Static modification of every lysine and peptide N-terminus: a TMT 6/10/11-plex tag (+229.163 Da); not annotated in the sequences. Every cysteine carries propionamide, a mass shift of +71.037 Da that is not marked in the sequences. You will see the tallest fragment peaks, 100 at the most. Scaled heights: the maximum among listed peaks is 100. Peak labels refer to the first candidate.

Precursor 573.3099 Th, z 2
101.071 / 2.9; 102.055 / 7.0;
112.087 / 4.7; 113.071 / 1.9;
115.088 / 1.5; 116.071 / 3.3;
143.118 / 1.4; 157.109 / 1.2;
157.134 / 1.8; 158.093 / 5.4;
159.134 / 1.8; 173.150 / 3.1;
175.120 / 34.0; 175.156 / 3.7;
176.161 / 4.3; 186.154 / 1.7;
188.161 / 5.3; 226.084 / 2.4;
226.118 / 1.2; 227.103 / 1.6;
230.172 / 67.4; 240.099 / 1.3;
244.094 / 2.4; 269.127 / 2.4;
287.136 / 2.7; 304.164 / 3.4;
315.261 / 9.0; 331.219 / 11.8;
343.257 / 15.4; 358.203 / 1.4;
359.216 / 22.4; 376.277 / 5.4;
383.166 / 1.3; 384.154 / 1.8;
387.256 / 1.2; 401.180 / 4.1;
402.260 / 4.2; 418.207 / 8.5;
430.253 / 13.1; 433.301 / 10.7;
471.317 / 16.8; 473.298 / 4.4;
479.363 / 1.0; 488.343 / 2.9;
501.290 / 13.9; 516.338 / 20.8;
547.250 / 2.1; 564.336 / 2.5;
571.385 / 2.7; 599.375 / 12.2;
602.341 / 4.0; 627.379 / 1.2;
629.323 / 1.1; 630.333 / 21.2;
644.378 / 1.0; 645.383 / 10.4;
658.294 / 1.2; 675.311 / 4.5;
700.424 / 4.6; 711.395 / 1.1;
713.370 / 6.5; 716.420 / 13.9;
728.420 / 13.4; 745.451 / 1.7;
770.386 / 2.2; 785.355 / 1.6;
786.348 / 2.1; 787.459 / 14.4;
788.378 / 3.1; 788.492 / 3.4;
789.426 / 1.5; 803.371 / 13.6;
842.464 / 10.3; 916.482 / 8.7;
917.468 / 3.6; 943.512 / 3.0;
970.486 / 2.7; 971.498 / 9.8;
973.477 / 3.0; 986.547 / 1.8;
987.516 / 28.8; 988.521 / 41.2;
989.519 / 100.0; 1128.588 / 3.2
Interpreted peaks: 175.120 y1, 304.164 y2, 418.207 y3, 547.250 y4, 675.311 y5, 803.371 y6, 343.257 b1, 471.317 b2, 599.375 b3, 728.420 b4, 842.464 b5, 971.498 b6, 157.109 y1-H2O, 158.093 y1-NH3, 287.136 y2-NH3, 401.180 y3-NH3, 785.355 y6-H2O, 786.348 y6-NH3, 711.395 b4-NH3, 315.261 a1, 571.385 a3, 700.424 a4, 943.512 a6, 101.071 immonium Q, 102.055 immonium E, 112.087 immonium R-NH3, 230.172 cleaved tag
Proposed peptides: {"LQQENER": "99%"}
Modified residues: only the fixed ones
Molecular formula: C44[13C]4H81N14[15N]O17
Theoretical neutral mass: 1144.6039 Da
Precursor mass error: +1.1 ppm
Explained intensity: 38%
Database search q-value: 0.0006
Protein match: cAMP-dependent protein kinase type II-beta regulatory subunit (Prkar2b, P31324)
Residues: 39-45
Organism: Mus musculus
Observed mass: 1144.605 Da

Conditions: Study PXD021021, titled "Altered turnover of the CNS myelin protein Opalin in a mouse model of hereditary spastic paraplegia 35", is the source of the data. The sample was prepared from Mus musculus. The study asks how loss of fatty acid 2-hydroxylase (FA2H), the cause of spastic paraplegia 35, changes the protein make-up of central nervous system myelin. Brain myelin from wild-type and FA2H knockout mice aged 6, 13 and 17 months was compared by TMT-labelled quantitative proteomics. The sample: material: brain myelin; mixed conditions: wild type and FA2H knockout at 6, 13 and 17 months. For digestion, trypsin was used. Instrument of acquisition: LTQ Orbitrap Velos. Note that fragments of known charge are reported as if singly charged.